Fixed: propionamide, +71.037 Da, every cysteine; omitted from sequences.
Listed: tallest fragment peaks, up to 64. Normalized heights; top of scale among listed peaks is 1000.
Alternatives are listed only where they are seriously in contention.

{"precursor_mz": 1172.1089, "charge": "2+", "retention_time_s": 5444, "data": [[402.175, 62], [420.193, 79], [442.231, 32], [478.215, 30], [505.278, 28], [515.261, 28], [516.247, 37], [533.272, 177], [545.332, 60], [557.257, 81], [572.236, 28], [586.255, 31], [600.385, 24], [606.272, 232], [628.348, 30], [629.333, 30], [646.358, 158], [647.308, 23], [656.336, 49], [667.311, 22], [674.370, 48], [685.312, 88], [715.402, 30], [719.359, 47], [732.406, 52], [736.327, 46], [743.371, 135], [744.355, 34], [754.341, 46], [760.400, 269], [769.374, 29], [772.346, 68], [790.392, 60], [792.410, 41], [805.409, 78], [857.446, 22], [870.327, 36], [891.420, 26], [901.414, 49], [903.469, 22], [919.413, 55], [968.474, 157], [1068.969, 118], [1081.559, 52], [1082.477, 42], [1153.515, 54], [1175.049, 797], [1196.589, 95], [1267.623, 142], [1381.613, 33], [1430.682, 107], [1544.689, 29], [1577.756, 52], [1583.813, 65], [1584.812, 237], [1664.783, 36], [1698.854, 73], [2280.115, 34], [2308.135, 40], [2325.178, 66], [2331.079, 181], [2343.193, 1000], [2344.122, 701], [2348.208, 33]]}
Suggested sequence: NFSAIINPPQACILAIGASEDK (90%)
Mods: only the fixed ones
Molecular formula: C103H167N27O33S
Monoisotopic mass: 2342.1940 Da
Precursor mass error: +3.9 ppm
Bonds covered: 8 of 21
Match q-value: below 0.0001
Protein: Dihydrolipoyllysine-residue acetyltransferase component of pyruvate dehydrogenase complex, mitochondrial (DLAT, P10515)
Marked peaks:
402.175 b4-H2O
478.215 y4
505.278 a5
515.261 b5-H2O
516.247 b5-NH3
533.272 b5
606.272 y6
628.348 b6-H2O
629.333 b6-NH3
646.358 b6
719.359 y7
732.406 a7
743.371 b7-NH3
760.400 b7
790.392 y8
792.410 y15++
857.446 b8
1583.813 y15
2343.193 p

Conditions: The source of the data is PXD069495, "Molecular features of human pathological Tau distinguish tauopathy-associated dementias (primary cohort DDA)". Organism of origin: Homo sapiens. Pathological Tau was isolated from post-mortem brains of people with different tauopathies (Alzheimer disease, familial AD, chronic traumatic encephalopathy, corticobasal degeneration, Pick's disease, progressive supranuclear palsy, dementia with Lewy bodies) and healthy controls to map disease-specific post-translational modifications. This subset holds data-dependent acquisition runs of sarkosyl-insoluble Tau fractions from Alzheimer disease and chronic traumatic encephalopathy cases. The sample: material: cerebral cortex; clinical group: chronic traumatic encephalopathy; extract: sarkosyl-insoluble fraction. Proteins were subjected to digestion with trypsin. The mass spectrometer was timsTOF Pro.